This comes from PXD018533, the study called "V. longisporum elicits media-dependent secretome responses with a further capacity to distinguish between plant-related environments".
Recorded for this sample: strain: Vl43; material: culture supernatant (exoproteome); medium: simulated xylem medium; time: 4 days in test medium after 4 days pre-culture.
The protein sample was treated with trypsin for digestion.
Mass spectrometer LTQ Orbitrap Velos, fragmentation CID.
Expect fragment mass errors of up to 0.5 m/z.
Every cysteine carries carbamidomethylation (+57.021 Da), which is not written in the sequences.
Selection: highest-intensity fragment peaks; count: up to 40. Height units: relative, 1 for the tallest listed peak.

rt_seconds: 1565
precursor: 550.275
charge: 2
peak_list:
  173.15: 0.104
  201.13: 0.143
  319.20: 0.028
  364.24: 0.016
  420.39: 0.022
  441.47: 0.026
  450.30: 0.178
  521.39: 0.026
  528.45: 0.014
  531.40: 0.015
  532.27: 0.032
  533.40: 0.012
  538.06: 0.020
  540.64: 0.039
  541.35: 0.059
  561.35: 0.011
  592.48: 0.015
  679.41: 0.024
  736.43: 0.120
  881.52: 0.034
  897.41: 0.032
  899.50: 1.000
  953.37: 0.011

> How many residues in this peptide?
It contains 10 residues.

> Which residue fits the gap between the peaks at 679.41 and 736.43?
The match is glycine (G): gap 57.02, residue mass 57.02.

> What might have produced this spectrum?
TVYGSATSWK
Assignment confidence: 99%

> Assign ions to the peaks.
173.15 a2
201.13 b2
364.24 b3
420.39 y3
441.47 y8-H2O++
450.30 y8++
521.39 y4
541.35 precursor-H2O++
561.35 b6-H2O
679.41 y6
736.43 y7
881.52 y8-H2O
899.50 y8

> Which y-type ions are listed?
y3, y4, y6, y7 and y8.

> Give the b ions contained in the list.
b2 and b3.

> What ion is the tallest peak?
m/z 899.50 represents y8, namely the last 8 residues (YGSATSWK), charge 1+.

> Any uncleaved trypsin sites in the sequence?
The peptide contains none.